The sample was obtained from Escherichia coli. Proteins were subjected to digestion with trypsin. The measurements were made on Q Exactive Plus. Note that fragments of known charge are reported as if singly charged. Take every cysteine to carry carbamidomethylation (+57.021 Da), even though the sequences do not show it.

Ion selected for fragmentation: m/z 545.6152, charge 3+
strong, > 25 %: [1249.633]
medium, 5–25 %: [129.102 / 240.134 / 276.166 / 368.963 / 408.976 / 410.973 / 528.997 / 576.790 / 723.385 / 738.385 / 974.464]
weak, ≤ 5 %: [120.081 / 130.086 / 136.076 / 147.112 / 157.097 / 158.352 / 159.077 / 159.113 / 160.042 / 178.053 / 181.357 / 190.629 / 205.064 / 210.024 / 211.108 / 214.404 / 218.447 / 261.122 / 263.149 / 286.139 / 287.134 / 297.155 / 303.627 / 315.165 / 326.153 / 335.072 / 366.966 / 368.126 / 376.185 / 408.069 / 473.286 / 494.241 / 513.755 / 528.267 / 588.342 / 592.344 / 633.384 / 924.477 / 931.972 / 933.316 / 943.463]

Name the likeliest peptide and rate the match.
* ASVGAPPMSVPHIDTR (confident, 99%)

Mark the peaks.
int(VG-CO) = 129.102 | int(VG) = 157.097 | b2 = 159.077 | b3-H2O = 240.134 | y2 = 276.166 | b4-H2O = 297.155 | b4 = 315.165 | int(PPM) = 326.153 | y9^2 = 528.267 | y10^2 = 576.790 | y6 = 738.385 | y8 = 924.477 | y11 = 1249.633

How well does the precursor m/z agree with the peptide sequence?
Against the calculated m/z of 545.6155, the error is -0.5 ppm.